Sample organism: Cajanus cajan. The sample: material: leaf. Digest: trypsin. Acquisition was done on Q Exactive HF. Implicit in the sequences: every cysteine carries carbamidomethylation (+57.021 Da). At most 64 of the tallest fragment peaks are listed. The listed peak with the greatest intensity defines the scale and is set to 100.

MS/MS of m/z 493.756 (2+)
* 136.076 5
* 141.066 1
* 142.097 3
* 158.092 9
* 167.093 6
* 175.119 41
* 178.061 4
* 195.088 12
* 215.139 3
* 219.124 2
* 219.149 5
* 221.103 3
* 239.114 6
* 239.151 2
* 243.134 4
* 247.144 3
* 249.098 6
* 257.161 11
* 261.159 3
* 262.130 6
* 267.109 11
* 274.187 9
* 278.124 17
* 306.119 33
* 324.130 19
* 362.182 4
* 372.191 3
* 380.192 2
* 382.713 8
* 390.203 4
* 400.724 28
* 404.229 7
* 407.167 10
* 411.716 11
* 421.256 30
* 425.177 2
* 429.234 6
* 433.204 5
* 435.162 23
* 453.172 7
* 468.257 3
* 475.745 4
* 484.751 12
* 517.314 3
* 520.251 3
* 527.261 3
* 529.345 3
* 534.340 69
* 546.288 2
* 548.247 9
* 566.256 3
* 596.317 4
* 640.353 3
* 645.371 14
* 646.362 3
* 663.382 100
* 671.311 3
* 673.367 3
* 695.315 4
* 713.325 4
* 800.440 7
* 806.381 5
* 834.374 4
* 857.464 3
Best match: EGHELFVR - 0.99
Mods: none; Formula: C44H67N13O13; Calculated monoisotopic mass: 985.4981 Da; Explained intensity: 82%; Precursor neutral mass: 985.497 Da; Order not shown by the fragments: none
Fragment annotation:
* 663.382 = y5
* 534.340 = y4
* 175.119 = y1
* 306.119 = b3-18
* 421.256 = y3
* 400.724 = y6(2+)
* 435.162 = b4-18
* 324.130 = b3
* 645.371 = y5-18
* 195.088 = GH internal
* 484.751 = precursor-18(2+)
* 257.161 = y2-17
* 267.109 = HE internal
* 548.247 = b5-18
* 158.092 = y1-17
* 274.187 = y2
* 453.172 = b4
* 800.440 = y6
* 404.229 = y3-17
* 167.093 = GH-28 internal
* 239.114 = HE-28 internal
* 429.234 = y7(2+)
* 249.098 = HE-18 internal
* 219.149 = FV-28 internal
* 243.134 = EL internal
* 390.203 = ELF internal
* 695.315 = b6-18
* 362.182 = HEL-18 internal
* 713.325 = b6
* 247.144 = FV internal
* 261.159 = LF internal
* 517.314 = y4-17
* 215.139 = EL-28 internal
* 566.256 = b5
* 527.261 = HELF internal
* 857.464 = y7
* 372.191 = ELF-18 internal
* 380.192 = HEL internal
* 425.177 = a4